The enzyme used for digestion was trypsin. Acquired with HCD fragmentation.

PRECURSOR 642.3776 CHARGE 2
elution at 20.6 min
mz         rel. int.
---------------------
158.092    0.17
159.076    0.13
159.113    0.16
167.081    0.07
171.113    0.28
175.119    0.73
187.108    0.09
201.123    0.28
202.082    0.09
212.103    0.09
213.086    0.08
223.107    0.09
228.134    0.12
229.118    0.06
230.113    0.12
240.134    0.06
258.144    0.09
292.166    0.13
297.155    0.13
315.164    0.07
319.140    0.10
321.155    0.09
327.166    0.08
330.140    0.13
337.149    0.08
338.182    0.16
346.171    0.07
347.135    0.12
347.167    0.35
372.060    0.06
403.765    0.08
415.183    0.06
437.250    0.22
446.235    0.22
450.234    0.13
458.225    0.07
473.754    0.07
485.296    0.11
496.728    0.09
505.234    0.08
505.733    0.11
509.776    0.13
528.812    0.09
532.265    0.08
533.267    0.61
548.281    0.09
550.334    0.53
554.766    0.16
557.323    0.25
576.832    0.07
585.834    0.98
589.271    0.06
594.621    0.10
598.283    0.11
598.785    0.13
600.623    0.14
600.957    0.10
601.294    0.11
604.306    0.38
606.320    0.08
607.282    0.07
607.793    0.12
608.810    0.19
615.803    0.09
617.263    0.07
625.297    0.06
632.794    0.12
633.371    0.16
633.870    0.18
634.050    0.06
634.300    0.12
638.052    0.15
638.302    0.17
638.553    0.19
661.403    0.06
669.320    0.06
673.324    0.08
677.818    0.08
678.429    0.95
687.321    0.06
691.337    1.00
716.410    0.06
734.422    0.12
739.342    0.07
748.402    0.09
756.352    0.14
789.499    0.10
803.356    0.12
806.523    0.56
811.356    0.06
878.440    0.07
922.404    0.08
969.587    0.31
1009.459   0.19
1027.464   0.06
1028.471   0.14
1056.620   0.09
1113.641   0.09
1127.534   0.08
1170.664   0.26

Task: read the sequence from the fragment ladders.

Charge 2+ and m/z 642.3776 put the neutral mass of the precursor at 1282.741 Da.

y ladder (C-terminus first), start = water + proton (19.018):
y1 175.119: +156.101 = R
y2 338.182: +163.063 = Y
y3 437.250: +99.068 = V
y4 550.334: +113.084 = L/I
y5 678.429: +128.095 = K
y6 806.523: +128.094 = K
y7 969.587: +163.064 = Y
y8 1056.620: +87.033 = S
y9 1113.641: +57.021 = G
y10 1170.664: +57.023 = G
Beyond the last y ion, up to the whole peptide (MH+): 113.08 = L/I

The b series is read from the N-terminus and starts from a proton (1.007):
b2 171.113: +170.106 = possibly A + V, or G + L/I
b3 228.134: +57.021 = G
b4 315.164: +87.030 = S
b6 606.320: +291.156 = possibly K + Y
b7 734.422: +128.102 = K

The matching sequence is IGGSYKKLVYR, which has a calculated mass of 1282.740 Da. These steps cannot tell L from I.

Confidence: secure, 99%
Ions assigned: y1 = 175.119, y2 = 338.182, y3 = 437.250, y4 = 550.334, y5 = 678.429, y6 = 806.523, y6++ = 403.765, y7 = 969.587, y7++ = 485.296, y8 = 1056.620, y8++ = 528.812, y9 = 1113.641, y9++ = 557.323, y10 = 1170.664, y10++ = 585.834, b2 = 171.113, b3 = 228.134, b4 = 315.164, b6 = 606.320, b7 = 734.422, y1-NH3 = 158.092, y2-NH3 = 321.155, y5-NH3 = 661.403, y6-NH3 = 789.499, y10-H2O++ = 576.832, b4-H2O = 297.155, b7-H2O = 716.410, parent-H2O++ = 633.371, internal-GGS = 202.082, internal-YK = 292.166, parent-H2O++ iso1 = 633.870